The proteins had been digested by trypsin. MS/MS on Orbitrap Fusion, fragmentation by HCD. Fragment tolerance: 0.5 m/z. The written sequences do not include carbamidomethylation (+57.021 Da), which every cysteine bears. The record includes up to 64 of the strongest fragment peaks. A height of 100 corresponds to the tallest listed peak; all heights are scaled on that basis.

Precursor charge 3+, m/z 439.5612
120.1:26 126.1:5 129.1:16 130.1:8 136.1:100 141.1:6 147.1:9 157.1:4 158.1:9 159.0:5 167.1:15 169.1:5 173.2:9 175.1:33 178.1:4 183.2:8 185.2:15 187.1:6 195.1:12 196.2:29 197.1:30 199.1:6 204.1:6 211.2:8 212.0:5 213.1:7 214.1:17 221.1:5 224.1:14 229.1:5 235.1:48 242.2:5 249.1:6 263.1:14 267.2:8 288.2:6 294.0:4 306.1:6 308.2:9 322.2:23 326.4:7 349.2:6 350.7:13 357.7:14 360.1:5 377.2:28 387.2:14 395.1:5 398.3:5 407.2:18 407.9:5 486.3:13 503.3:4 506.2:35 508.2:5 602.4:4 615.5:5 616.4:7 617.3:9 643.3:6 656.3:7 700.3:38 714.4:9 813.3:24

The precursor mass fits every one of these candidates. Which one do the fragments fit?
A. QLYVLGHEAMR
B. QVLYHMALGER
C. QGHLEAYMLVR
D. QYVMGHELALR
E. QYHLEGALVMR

A
Ion types: b and y; matched: 12 for A, 4 for B, 3 for C, 3 for D and 3 for E.

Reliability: firm
Labelled peaks: Y immonium 136.1, y6 700.3, y4 506.2, y1 175.1, y3 377.2, y7 813.3, y5++ 322.2, y7++ 407.2, a2 214.1, b2-H2O 224.1, b3-H2O 387.2, y6++ 350.7, b4-H2O 486.3, y1-NH3 158.1, b5 617.3, b6-H2O 656.3, y2-H2O 288.2, y2 306.1, y5 643.3, y3-NH3 360.1, b2 242.2, y1-H2O 157.1